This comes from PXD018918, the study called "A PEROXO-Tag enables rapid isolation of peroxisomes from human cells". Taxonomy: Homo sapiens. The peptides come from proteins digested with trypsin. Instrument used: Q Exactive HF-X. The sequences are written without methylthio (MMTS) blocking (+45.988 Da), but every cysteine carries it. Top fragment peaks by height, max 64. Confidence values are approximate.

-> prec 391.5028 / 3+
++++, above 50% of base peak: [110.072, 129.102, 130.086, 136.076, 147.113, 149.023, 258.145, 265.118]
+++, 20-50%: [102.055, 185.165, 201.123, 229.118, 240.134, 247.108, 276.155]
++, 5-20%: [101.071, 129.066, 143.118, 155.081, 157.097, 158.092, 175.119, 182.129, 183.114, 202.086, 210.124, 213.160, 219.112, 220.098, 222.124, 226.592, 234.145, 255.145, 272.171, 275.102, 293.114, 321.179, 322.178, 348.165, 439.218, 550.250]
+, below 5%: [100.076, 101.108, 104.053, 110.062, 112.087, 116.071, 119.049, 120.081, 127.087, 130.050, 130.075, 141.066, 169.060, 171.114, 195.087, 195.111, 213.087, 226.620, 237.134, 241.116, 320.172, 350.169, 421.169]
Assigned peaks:
a2	101.071
E immonium	102.055
H immonium	110.072
R-17 immonium	112.087
b2	129.066
y1-17	158.092
y1	175.119
y2-17	255.145
y2	272.171
y3	421.169
Suggested sequence: AGQATEGHCPR
Est. probability: 0.90
Mods: only the fixed ones
Formula: C45H73N17O16S2
Monoisotopic mass: 1171.4863 Da
Mass error: +0.3 ppm
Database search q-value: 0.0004
From protein: Selenocysteine-specific elongation factor (EEFSEC, P57772)
Position in protein: 398-408
Protein's organism: Homo sapiens
Precursor neutral mass: 1171.487 Da
Order not shown by the fragments: A1-G2, Q3-H8